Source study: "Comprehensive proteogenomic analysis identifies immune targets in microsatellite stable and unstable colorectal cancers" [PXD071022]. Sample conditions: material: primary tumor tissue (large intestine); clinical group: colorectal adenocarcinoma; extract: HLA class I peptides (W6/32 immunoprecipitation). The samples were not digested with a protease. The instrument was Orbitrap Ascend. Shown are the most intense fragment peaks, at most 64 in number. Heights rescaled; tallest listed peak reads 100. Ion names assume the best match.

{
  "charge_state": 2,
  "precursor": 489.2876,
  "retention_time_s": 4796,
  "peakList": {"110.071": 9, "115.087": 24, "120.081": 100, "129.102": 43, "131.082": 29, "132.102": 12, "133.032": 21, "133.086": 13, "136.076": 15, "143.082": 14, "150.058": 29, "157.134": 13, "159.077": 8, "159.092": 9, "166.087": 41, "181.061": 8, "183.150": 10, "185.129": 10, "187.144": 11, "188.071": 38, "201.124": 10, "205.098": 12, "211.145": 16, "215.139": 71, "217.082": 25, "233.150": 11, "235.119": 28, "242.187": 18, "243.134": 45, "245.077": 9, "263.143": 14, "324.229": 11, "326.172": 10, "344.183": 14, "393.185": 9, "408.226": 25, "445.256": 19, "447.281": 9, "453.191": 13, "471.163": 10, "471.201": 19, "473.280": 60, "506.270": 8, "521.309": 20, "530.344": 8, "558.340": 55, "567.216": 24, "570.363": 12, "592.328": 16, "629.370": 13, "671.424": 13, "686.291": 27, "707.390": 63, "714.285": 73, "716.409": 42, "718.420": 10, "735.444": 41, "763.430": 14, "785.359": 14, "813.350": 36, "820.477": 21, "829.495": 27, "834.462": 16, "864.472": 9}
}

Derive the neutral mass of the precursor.
976.561 Da, i.e. (m/z − 1.00728) × 2.

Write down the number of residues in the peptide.
Residues: 8.

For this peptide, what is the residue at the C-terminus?
F, phenylalanine.

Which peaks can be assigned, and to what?
ion	m/z
immonium F	120.081
y1	166.087
a2	215.139
b2	243.134
b3-H2O	326.172
b3	344.183
y3	408.226
y4	521.309
y6-NH3	718.420
y6	735.444

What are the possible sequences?
IETLIKNF
P(correct): 0.99
Also possible: nothing close
Another precursor seems to contribute: SAIPHPLIM, 2+, precursor 489.78. Ions: y1 150.058, b2 159.077, y2 263.143, y4 473.280, b5 506.270, y6 707.390, b7 716.409, y7 820.477, b8 829.495